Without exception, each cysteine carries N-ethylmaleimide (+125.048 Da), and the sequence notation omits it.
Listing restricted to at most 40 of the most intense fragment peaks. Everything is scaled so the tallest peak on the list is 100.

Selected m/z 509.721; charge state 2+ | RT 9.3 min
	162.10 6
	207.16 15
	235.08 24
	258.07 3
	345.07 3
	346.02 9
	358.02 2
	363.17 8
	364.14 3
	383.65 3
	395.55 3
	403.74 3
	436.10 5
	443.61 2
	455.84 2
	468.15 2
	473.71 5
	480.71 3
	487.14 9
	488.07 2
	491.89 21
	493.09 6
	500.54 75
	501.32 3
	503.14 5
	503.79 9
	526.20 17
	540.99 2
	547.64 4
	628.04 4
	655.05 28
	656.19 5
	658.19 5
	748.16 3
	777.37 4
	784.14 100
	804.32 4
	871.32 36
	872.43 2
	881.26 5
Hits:
1. FSEEYSEK (0.99)
Modifications: none
Elemental formula: C45H63N9O18
Calculated monoisotopic mass: 1017.4291 Da
Explained intensity: 75%
Bond coverage: 5 of 7
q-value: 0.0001
Explained peaks: {"207.16": "a2", "235.08": "b2", "258.07": "y2-H2O", "345.07": "y3-H2O", "346.02": "b3-H2O or y3-NH3", "363.17": "y3", "364.14": "b3", "436.10": "y7^2+", "493.09": "b4", "500.54": "parent-H2O^2+", "526.20": "y4", "655.05": "y5", "656.19": "b5", "784.14": "y6", "871.32": "y7", "872.43": "y7 13C"}

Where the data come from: The peptides come from proteins digested with trypsin. Peptides were fragmented with CID and the spectra were recorded on Orbitrap Fusion Lumos. Expect fragment mass errors of up to 0.5 m/z.